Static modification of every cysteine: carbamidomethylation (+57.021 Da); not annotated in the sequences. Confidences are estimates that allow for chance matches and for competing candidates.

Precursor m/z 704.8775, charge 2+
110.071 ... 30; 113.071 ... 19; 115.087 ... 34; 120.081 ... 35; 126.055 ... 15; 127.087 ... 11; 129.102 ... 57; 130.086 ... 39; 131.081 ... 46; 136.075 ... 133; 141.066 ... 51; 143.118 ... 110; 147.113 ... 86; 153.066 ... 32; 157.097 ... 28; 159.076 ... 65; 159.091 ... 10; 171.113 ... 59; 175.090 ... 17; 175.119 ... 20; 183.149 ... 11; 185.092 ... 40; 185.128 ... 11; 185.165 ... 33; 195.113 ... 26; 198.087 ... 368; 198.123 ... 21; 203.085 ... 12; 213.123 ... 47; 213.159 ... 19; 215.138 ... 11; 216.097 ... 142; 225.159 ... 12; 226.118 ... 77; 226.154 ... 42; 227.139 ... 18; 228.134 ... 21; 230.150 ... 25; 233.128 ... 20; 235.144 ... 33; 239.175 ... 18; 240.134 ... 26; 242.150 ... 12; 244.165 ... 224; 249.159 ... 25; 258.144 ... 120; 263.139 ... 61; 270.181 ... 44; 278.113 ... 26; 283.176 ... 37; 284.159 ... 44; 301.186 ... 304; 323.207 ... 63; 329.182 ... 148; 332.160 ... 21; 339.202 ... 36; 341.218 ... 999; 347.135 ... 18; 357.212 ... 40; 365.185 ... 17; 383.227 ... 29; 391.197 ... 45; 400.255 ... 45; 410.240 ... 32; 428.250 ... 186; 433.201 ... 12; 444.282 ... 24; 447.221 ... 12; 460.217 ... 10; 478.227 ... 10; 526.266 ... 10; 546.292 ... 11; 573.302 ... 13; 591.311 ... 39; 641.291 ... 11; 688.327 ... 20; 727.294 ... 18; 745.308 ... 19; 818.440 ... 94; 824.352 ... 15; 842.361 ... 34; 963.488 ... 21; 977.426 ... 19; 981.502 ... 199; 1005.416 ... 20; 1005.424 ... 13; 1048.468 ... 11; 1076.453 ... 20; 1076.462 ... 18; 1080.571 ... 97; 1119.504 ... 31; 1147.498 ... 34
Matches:
* ASGLVYLNYSPPK [confident]
Modified residues: none
Formula: C66H101N15O19
Error: +0.4 ppm
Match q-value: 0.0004
Species: Spodoptera frugiperda
Measured neutral mass: 1407.740 Da
Peak annotations:
| m/z | ion |
|---|---|
| 129.102 | y_1-H2O |
| 130.086 | y_1-NH3 |
| 131.081 | a_2 |
| 136.075 | immonium Y |
| 141.066 | b_2-H2O |
| 143.118 | GL-CO internal |
| 147.113 | y_1 |
| 157.097 | SP-CO internal |
| 159.076 | b_2 |
| 171.113 | GL internal |
| 185.092 | SP internal |
| 185.165 | LV-CO internal |
| 195.113 | PP internal |
| 198.087 | b_3-H2O |
| 213.159 | LV internal |
| 216.097 | b_3 |
| 226.154 | y_2-H2O |
| 227.139 | y_2-NH3 |
| 228.134 | LN internal |
| 235.144 | VY-CO internal |
| 240.134 | SGL-H2O internal |
| 244.165 | y_2 |
| 258.144 | SGL internal |
| 263.139 | VY internal |
| 270.181 | GLV internal |
| 278.113 | NY internal |
| 301.186 | a_4 |
| 323.207 | y_3-H2O |
| 329.182 | b_4 |
| 341.218 | y_3 |
| 357.212 | SGLV internal |
| 391.197 | YLN internal |
| 400.255 | a_5 |
| 410.240 | b_5-H2O |
| 428.250 | b_5 |
| 478.227 | LNYS internal |
| 573.302 | b_6-H2O |
| 591.311 | b_6 |
| 688.327 | y_6-NH3 |
| 818.440 | b_8 |
| 963.488 | b_9-H2O |
| 981.502 | b_9 |
| 1080.571 | y_9 |

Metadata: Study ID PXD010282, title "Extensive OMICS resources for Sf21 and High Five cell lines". The study covers Spodoptera frugiperda and Trichoplusia ni. Conditions of this sample: strain: Sf21; material: cells; extract: tryptic peptides, high pH reversed-phase prefractionated; method: MaxQuant Andromeda peak list, HCD FTMS. The proteins had been digested by trypsin. The software merged each recognised isotope cluster into one peak at charge 1.